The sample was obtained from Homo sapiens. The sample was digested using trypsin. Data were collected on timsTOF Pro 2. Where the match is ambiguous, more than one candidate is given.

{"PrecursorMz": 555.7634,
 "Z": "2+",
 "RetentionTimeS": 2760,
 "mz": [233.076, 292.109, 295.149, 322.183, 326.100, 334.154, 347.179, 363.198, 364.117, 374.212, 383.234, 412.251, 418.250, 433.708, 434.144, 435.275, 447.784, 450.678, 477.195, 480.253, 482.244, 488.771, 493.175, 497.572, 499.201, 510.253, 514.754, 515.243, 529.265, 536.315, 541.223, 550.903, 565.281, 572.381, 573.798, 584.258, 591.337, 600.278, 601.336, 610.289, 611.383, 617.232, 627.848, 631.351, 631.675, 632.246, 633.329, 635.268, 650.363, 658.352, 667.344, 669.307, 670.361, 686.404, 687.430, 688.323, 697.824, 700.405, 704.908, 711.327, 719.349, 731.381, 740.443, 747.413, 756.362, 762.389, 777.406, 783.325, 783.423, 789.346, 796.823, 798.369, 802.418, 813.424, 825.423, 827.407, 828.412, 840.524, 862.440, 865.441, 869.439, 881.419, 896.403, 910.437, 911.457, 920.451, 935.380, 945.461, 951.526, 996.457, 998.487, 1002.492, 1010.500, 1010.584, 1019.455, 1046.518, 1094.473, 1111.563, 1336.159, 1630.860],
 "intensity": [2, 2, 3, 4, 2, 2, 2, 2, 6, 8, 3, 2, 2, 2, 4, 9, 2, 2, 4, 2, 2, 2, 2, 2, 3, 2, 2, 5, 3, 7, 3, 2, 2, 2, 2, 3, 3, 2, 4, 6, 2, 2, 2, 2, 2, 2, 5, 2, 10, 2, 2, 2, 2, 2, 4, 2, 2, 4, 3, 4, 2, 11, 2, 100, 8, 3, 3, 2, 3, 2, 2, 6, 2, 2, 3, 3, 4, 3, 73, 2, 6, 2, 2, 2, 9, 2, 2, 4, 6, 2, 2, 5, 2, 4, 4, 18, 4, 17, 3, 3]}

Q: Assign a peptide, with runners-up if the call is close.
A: TM[Oxidation]DPNTLFR
Estimated probability: 0.99

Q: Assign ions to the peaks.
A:
y2 322.183
y3 435.275
y4 536.315
y5 650.363
y6 747.413
y6^2 374.212
y7 862.440
b3 364.117
b7 789.346
y3-NH3 418.250
y5-NH3 633.329